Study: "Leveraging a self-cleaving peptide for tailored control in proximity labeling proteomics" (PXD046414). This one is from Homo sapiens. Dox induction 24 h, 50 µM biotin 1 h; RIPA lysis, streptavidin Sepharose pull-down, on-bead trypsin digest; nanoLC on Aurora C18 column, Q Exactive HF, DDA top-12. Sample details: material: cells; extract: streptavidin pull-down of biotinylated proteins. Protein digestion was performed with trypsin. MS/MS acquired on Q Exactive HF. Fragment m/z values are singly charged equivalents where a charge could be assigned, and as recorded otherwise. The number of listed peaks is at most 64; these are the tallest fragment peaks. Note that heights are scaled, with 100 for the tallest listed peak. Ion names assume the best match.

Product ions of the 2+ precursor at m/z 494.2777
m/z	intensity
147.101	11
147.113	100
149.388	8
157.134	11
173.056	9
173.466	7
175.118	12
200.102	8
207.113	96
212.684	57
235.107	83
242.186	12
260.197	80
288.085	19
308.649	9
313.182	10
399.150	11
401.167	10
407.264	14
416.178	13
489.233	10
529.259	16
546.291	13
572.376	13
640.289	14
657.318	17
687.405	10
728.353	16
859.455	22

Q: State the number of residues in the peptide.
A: 9 residues.

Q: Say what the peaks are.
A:
147.113,y1+
173.056,int GD
200.102,int QA
242.186,y2-H2O+
260.197,y2+
288.085,int GDD
399.150,b4-NH3+
401.167,int GDDL
416.178,b4+
529.259,b5+
572.376,y5+
640.289,b6-NH3+
657.318,b6+
687.405,y6+
728.353,b7+
859.455,y8+

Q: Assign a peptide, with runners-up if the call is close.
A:
#1 KGDDLQAIK (very high)

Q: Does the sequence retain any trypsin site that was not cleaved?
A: missed=1; after K1.

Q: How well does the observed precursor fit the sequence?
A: Since the calculated m/z is 494.2771, the error works out to +1.2 ppm.

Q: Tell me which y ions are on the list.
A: y1, y2, y5, y6 and y8.

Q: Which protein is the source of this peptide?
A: Heterogeneous nuclear ribonucleoprotein C-like 1 (HNRNPCL1, O60812), residues 176 to 184 (other genes whose proteins hold it: 3).